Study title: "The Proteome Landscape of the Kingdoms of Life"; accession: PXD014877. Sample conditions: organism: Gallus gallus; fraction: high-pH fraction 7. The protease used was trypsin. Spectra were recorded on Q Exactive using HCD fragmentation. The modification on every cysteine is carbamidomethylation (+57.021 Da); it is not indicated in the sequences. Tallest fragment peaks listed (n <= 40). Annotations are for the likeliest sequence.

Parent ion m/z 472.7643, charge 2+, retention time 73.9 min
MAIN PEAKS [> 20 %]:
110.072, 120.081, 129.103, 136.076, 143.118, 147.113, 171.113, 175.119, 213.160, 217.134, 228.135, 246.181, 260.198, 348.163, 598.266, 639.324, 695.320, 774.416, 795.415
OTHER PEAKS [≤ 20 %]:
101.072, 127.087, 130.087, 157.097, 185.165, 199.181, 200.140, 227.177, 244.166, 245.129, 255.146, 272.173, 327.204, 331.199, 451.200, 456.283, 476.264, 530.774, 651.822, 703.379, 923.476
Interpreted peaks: y1 +K at 147.11, y2 +P at 244.17, y3 +S at 331.20, y6 +SWV at 703.38, y7 +A at 774.42, b2 +AV at 171.11, y1-H2O at 129.10, y1-NH3 at 130.09, a2 at 143.12
Sequence: AVASWVSPK (0.99)
Precursor error: +1.4 ppm
Bond coverage: 5 of 8
Neutral mass: 943.514 Da
Stretches of unproven order: A1-V2, S4-V6